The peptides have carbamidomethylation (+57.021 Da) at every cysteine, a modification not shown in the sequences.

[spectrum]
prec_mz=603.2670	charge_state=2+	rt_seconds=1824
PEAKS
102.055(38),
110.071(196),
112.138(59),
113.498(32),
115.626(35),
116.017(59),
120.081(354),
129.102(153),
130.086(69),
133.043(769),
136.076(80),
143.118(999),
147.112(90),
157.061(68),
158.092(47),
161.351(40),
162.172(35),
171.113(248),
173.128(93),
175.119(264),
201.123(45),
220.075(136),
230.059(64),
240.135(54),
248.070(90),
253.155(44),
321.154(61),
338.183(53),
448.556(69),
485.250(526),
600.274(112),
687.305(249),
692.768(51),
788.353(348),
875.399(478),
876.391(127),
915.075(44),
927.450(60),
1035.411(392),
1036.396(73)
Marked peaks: 143.12 is a2+, 133.04 is immonium C(cam), 485.25 is y3+, 875.40 is y7+, 1035.41 is y8+, 120.08 is immonium F, 788.35 is y6+, 175.12 is y1+, 687.31 is y5+, 171.11 is b2+, 220.08 is int. CS-CO, 600.27 is y4+, 248.07 is int. CS, 136.08 is immonium Y, 230.06 is int. CS-H2O, 321.15 is y2-NH3+, 338.18 is y2+, 158.09 is y1-NH3+
Peptide call: AVCSTSDFYR
ID confidence: near certain, 99%
Mods: only the fixed ones
Chemical formula: C51H76N14O18S
Intensity explained: 77%
Backbone bonds with an ion: 8 of 9
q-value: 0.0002
Protein: Aldehyde oxidase and xanthine dehydrogenase (TPE_1114, S5ZTZ1)
Precursor neutral mass: 1204.519 Da

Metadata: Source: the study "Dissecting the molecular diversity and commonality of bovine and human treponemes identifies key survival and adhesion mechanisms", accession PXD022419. Experimental condition: organism: Treponema pedis; material: cell pellet. Enzyme used for proteolysis: trypsin. The instrument used was Q Exactive.